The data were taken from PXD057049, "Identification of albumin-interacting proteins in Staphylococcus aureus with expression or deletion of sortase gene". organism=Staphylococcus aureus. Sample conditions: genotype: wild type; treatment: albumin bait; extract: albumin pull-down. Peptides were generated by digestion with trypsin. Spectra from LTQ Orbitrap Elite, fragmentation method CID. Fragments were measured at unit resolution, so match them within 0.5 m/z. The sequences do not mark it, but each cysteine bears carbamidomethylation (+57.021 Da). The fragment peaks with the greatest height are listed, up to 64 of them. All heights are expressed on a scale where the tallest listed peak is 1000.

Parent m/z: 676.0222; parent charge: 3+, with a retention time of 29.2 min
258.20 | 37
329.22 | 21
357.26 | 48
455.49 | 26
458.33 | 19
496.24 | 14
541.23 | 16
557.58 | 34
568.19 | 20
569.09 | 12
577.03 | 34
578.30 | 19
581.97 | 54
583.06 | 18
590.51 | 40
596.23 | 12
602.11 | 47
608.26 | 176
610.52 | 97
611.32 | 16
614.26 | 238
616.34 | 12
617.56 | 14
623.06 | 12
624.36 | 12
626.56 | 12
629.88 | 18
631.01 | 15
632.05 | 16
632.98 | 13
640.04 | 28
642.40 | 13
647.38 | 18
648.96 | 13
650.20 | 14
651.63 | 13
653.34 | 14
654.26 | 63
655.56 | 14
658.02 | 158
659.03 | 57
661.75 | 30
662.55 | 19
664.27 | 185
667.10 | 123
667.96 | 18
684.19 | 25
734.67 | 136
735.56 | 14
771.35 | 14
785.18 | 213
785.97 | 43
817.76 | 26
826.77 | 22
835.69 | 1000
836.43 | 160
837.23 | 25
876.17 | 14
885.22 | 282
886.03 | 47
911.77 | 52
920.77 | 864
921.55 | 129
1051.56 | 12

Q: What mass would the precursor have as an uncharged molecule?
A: First m/z − 1.00728, then × 3: 2025.045 Da.

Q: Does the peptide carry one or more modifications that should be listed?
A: Yes; oxidation on M8.

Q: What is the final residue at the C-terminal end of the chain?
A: Lysine [K].

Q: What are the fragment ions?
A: 455.49 y8++, 581.97 y11++ +PGV, 610.52 y12++ +G, 684.19 y13++ +M(ox), 734.67 y14++ +T, 785.18 y15++ +T, 835.69 y16++ +T, 557.58 y16+++, 885.22 y17++ +V, 590.51 y17+++, 920.77 y18++ +A, 258.20 b3+ +SVA, 357.26 b4+ +V, 608.26 y18-H2O+++, 329.22 a4+, 836.43 a9+, 614.26 y18+++ or b13-H2O++

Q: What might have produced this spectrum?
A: SVAVTTTM(ox)GPGVKIDTASFK (99%)

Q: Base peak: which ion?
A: You are looking at y16++ at m/z 835.69, which corresponds to the last 16 residues (TTTMGPGVKIDTASFK), charge 2+.

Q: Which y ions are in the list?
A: y8, y11, y12, y13, y14, y15, y16, y17 and y18.

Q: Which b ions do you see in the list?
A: b3 and b4.